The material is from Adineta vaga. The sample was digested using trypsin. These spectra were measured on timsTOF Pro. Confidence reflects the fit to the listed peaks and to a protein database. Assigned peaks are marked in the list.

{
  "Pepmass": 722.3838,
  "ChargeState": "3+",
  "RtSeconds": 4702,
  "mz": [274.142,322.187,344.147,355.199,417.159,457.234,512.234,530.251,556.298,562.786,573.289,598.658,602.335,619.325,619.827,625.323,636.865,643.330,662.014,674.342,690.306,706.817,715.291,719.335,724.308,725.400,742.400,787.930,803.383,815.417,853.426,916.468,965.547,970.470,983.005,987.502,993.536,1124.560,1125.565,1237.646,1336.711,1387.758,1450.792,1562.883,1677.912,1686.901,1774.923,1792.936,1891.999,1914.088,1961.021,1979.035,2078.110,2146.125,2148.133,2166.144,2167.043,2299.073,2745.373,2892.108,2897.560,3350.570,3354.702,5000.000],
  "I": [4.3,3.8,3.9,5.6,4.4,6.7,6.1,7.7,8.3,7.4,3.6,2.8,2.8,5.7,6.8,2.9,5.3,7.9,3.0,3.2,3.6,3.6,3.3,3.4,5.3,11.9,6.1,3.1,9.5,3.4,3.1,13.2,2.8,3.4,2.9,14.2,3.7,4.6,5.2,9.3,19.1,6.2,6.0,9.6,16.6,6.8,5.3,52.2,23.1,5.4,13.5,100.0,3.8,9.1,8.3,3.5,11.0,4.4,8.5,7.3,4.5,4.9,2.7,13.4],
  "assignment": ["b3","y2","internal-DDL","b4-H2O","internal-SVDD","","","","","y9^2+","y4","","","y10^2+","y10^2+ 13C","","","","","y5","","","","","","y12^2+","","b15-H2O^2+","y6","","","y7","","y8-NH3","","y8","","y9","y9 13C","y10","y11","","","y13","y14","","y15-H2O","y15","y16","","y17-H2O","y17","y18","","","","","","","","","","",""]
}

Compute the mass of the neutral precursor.
(m/z − 1.00728) × 3 = 2164.130 Da.

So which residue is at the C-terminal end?
Arginine, written R.

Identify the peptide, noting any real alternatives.
SVSVDDLLVLHALETNHFR (prob. 99%)

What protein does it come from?
D-alanyl-D-alanine ligase-like protein (B3G457), residues 152 to 170.

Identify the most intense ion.
What appears at m/z 1979.035 is y17, namely the last 17 residues (SVDDLLVLHALETNHFR), charge 1+.

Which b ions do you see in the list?
b3.